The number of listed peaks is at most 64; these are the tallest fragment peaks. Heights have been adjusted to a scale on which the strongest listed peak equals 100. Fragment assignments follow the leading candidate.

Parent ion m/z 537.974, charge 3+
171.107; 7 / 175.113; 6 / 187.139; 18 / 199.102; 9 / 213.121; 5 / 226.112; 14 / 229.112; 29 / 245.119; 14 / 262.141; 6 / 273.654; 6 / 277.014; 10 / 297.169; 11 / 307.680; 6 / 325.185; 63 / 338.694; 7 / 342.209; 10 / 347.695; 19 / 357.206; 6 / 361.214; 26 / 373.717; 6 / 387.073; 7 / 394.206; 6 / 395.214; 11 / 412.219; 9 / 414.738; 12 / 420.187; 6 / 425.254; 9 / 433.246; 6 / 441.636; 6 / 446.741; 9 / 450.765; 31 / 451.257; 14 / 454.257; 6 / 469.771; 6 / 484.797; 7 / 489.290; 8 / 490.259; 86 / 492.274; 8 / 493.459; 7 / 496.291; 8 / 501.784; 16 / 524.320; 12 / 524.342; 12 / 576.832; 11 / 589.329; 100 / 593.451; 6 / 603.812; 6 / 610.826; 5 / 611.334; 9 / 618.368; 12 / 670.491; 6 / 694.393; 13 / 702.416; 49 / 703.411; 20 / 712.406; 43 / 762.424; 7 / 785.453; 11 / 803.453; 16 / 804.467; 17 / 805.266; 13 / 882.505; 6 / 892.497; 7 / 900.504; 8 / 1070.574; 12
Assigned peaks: 361.21 -> y3+, 490.26 -> y4+, 589.33 -> y5+, 702.42 -> y6+, 803.45 -> y7+, 900.50 -> y8+, 450.77 -> y8++, 425.25 -> b4+, 524.32 -> b5+, 712.41 -> b7+, 785.45 -> y7-H2O+, 882.51 -> y8-H2O+, 492.27 -> y9-H2O++, 1070.57 -> y10-H2O+, 297.17 -> b6-H2O++, 694.39 -> b7-H2O+, 347.70 -> b7-H2O++, 892.50 -> b9-H2O+, 446.74 -> b9-H2O++, 325.19 -> int. PQV, 412.22 -> int. PQVS
Ranking:
* KAPQVSTPTLVEVSR (prob. 0.99)
Modifications: none
Monoisotopic mass: 1610.8992 Da
Share of listed intensity explained: 57%
Bonds covered: 8 of 14
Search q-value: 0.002
Observed mass: 1610.900 Da

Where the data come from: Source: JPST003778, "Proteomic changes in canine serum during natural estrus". Sample details: organism: Canis lupus familiaris; material: serum. The protease here was trypsin.